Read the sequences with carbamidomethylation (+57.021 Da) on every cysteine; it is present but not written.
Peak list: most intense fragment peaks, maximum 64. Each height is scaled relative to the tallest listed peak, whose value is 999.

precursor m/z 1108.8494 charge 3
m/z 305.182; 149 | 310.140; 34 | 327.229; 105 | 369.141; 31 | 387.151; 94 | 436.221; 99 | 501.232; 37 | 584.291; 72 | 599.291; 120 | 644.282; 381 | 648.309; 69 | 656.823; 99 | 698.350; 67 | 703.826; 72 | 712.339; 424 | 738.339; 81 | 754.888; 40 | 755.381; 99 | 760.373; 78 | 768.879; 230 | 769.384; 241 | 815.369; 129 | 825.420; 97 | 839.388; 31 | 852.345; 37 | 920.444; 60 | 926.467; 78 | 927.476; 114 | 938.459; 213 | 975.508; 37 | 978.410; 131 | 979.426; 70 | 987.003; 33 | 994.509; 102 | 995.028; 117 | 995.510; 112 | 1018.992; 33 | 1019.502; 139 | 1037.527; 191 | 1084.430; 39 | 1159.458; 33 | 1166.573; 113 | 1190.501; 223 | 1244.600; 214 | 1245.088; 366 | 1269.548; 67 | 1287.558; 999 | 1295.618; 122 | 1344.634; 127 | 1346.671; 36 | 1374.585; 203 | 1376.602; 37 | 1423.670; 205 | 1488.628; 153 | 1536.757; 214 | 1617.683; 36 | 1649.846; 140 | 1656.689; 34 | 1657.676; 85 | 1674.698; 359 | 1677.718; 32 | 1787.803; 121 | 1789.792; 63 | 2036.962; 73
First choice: KDIDHETVVEEQIIGENSPPDYSEYMTGK isolated at M+1
Posterior probability: 0.90
Other possibilities: n/a
Bonds covered: 19 of 28; Taxon: Homo sapiens; Measured neutral mass: 3323.526 Da (M+1 peak); Order taken from the database: K1-E6, P20-D21, S23-E24, T27-K29
Ion assignments:
m/z 305.182; 149 <y3> | 310.140; 34 <internal PPD> | 327.229; 105 <?> | 369.141; 31 <internal EEQ-H2O> | 387.151; 94 <internal EEQ> | 436.221; 99 <y4> | 501.232; 37 <?> | 584.291; 72 <?> | 599.291; 120 <y5> | 644.282; 381 <y11²⁺> | 648.309; 69 <b11²⁺> | 656.823; 99 <?> | 698.350; 67 <?> | 703.826; 72 <b12-NH3²⁺> | 712.339; 424 <b12²⁺> | 738.339; 81 <b6> | 754.888; 40 <?> | 755.381; 99 <?> | 760.373; 78 <b13-NH3²⁺> | 768.879; 230 <b13²⁺> | 769.384; 241 <b13²⁺ iso1> | 815.369; 129 <y7> | 825.420; 97 <b14²⁺> | 839.388; 31 <b7> | 852.345; 37 <?> | 920.444; 60 <b8-H2O> | 926.467; 78 <?> | 927.476; 114 <?> | 938.459; 213 <b8> | 975.508; 37 <?> | 978.410; 131 <y8> | 979.426; 70 <?> | 987.003; 33 <?> | 994.509; 102 <?> | 995.028; 117 <?> | 995.510; 112 <?> | 1018.992; 33 <b18²⁺> | 1019.502; 139 <b9-H2O> | 1037.527; 191 <b9> | 1084.430; 39 <?> | 1159.458; 33 <?> | 1166.573; 113 <b10> | 1190.501; 223 <y10> | 1244.600; 214 <?> | 1245.088; 366 <?> | 1269.548; 67 <y11-H2O> | 1287.558; 999 <y11> | 1295.618; 122 <b11> | 1344.634; 127 <?> | 1346.671; 36 <?> | 1374.585; 203 <y12> | 1376.602; 37 <?> | 1423.670; 205 <b12> | 1488.628; 153 <y13> | 1536.757; 214 <b13> | 1617.683; 36 <y14> | 1649.846; 140 <b14> | 1656.689; 34 <y15-H2O> | 1657.676; 85 <y15-NH3> | 1674.698; 359 <y15> | 1677.718; 32 <?> | 1787.803; 121 <y16> | 1789.792; 63 <?> | 2036.962; 73 <b18>

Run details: Sample origin: Homo sapiens. Sample conditions: strain: U2OS; treatment: hydroxyurea; time: 2 h; extract: His10-SUMO-2 conjugate purification (denaturing). Digestion enzyme: trypsin. Peptides were fragmented with HCD.